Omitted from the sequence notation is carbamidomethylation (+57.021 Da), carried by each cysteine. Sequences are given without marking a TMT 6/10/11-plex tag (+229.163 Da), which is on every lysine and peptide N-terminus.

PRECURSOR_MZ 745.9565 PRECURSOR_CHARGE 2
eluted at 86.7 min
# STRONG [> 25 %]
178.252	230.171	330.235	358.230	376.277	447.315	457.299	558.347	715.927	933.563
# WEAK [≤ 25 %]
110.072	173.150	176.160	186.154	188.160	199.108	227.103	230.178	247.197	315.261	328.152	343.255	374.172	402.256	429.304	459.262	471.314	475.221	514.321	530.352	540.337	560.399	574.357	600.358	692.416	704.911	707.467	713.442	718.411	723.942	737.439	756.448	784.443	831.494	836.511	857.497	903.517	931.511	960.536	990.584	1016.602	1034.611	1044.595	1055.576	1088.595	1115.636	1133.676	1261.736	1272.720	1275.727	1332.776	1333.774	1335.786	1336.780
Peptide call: QVTPEFIAK [0.99]
PTMs: only the fixed ones
Precursor mass error: +5.0 ppm
Cleavages seen: 8 of 8
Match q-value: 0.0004
Order not fixed by the main ion series: none
Interpreted peaks: [(199.108, "TP internal"), (227.103, "PE internal"), (230.171, "cleaved tag"), (328.152, "TPE internal"), (330.235, "a1"), (358.230, "b1"), (374.172, "PEF internal"), (376.277, "y1"), (429.304, "a2"), (447.315, "y2"), (457.299, "b2"), (475.221, "TPEF internal"), (530.352, "a3"), (540.337, "b3-H2O"), (558.347, "b3"), (560.399, "y3"), (707.467, "y4"), (737.439, "precursor-NH3²⁺"), (756.448, "a5"), (784.443, "b5"), (836.511, "y5"), (903.517, "a6"), (931.511, "b6"), (933.563, "y6"), (1016.602, "y7-H2O"), (1034.611, "y7"), (1044.595, "b7"), (1115.636, "b8"), (1133.676, "y8")]

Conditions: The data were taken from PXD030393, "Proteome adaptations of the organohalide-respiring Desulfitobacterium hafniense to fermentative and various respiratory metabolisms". Material from Desulfitobacterium hafniense DCB-2 was analysed. Experimental condition: strain: DCB-2; material: cells; extract: OFF-Gel peptide fraction; fraction: 04. Digestion: trypsin. Note that the data were acquired on Orbitrap Fusion Lumos with HCD fragmentation.